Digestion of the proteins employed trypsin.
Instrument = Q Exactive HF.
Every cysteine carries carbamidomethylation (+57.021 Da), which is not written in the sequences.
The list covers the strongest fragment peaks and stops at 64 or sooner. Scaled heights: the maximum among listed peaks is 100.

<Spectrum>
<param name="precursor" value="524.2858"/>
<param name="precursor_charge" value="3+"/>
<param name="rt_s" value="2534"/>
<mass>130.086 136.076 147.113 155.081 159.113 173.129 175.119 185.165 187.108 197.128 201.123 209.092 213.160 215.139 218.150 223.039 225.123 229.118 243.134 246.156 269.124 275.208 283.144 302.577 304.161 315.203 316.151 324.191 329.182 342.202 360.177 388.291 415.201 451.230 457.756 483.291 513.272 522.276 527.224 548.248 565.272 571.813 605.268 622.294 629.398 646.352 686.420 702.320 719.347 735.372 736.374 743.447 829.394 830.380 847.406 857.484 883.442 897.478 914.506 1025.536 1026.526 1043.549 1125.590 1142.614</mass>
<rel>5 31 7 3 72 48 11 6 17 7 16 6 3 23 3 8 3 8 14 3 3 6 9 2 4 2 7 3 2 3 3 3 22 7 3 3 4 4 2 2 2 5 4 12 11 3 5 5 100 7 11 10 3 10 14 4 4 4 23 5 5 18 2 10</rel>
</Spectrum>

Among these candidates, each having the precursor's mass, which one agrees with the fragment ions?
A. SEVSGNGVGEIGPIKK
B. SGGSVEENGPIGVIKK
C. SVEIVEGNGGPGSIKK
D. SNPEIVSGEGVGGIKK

Option C. Matched b and y ions by option: 4 for A, 3 for B, 16 for C and 3 for D.

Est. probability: 99%
Fragment annotation:
| m/z | ion |
|---|---|
| 147.11 | y1 +K |
| 275.21 | y2 +K |
| 388.29 | y3 +I |
| 629.40 | y6 +PGS |
| 315.20 | y6++ |
| 686.42 | y7 +G |
| 743.45 | y8 +G |
| 857.48 | y9 +N |
| 914.51 | y10 +G |
| 457.76 | y10++ |
| 1043.55 | y11 +E |
| 522.28 | y11++ |
| 1142.61 | y12 +V |
| 571.81 | y12++ |
| 187.11 | b2 +SV |
| 316.15 | b3 +E |
| 130.09 | y1-NH3 |
| 897.48 | y10-NH3 |
| 1025.54 | y11-H2O |
| 1026.53 | y11-NH3 |
| 513.27 | y11-H2O++ |
| 1125.59 | y12-NH3 |
| 159.11 | a2 |
| 269.12 | int. GGPG |
| 324.19 | int. VEI-H2O |
| 342.20 | int. VEI |
| 483.29 | int. PGSIK |